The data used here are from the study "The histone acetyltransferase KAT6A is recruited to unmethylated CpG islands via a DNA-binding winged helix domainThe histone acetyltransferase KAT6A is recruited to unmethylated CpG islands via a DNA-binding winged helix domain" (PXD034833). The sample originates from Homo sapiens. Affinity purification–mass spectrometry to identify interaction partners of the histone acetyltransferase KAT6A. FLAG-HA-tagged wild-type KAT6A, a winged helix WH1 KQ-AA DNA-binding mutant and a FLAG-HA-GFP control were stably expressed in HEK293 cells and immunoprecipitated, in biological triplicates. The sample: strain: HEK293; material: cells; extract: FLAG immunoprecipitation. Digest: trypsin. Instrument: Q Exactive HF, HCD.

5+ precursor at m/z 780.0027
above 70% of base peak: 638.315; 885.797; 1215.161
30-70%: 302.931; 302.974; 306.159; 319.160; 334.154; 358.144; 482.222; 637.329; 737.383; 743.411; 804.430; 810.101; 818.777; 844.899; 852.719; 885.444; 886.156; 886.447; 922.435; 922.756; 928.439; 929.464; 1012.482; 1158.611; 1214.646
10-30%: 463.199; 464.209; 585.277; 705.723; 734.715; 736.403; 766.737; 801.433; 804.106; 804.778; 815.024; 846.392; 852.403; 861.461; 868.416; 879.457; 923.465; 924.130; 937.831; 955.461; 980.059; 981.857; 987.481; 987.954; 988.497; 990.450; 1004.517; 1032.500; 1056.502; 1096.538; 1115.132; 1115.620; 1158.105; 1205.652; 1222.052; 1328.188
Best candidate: EAPPMEKPEVVKTHLRDMIILPEMVGSMVGVYN(deam)GK
P(correct): 85%
Modified residues: deamidation on N33
Precursor mass error: +0.4 ppm
Organism: Homo sapiens
Observed mass: 3894.977 Da
Order not fixed by the main ion series: E1-I19, P22-V25, G30-V31, N33-K35
What each peak is:
y3 319.160
y4 482.222
y6 638.315
y7 737.383
y8 868.416
y9 955.461
y10 1012.482
b19³⁺ 734.715
b20²⁺ 1158.105
b21²⁺ 1214.646
b21³⁺ 810.101
y4-H2O 464.209
y20-H2O²⁺ 1096.538
b21-H2O²⁺ 1205.652
int. PME 358.144
b20²⁺+i 1158.611